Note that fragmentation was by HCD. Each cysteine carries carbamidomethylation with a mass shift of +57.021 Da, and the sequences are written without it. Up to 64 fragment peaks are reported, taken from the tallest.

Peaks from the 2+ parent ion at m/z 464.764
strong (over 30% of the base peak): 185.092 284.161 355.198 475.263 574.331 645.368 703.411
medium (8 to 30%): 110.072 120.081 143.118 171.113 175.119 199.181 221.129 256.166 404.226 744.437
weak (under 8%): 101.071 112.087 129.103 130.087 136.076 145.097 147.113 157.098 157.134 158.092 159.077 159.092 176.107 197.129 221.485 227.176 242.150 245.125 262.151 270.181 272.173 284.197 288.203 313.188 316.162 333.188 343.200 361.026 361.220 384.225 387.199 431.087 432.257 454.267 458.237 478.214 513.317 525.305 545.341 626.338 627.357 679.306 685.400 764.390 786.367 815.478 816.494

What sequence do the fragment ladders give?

The 2+ precursor at m/z 464.764 corresponds to a neutral mass of 927.513 Da.

Series: y; read from: C-terminus; start: water plus a proton (19.018):
y1 175.119: +156.101 = R
y2 262.151: +87.032 = S
y3 333.188: +71.037 = A
y4 404.226: +71.038 = A
y5 475.263: +71.037 = A
y6 574.331: +99.068 = V
y7 645.368: +71.037 = A
y8 744.437: +99.069 = V
y9 815.478: +71.041 = A
From the last y ion to the intact peptide (MH+): 113.04 = A with the terminal +42.01

The b ions, taken from the N-terminus, build up from a proton (1.007):
b2 185.092: +184.085 = tentatively P + S, order unknown
b3 284.161: +99.069 = V
b4 355.198: +71.037 = A
b5 454.267: +99.069 = V
b6 525.305: +71.038 = A

Matched peptide: [Acetyl]-AAVAVAAASR. Calculated mass: 927.514 Da.

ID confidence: firm
Assigned peaks:
imm(R-NH3): 112.087
internal-AV-CO: 143.118
a2: 157.098
y1-NH3: 158.092
internal-AS: 159.077
internal-AV: 171.113
y1: 175.119
b2: 185.092
internal-AVA: 242.150
y2-NH3: 245.125
a3: 256.166
y2: 262.151
internal-VAV: 270.181
b3: 284.161
internal-AVAA: 313.188
y3-NH3: 316.162
y3: 333.188
b4: 355.198
y4-NH3: 387.199
y4: 404.226
b5: 454.267
y5-NH3: 458.237
y5: 475.263
b6: 525.305
y6: 574.331
y7-H2O: 627.357
y7: 645.368
y8: 744.437
y9: 815.478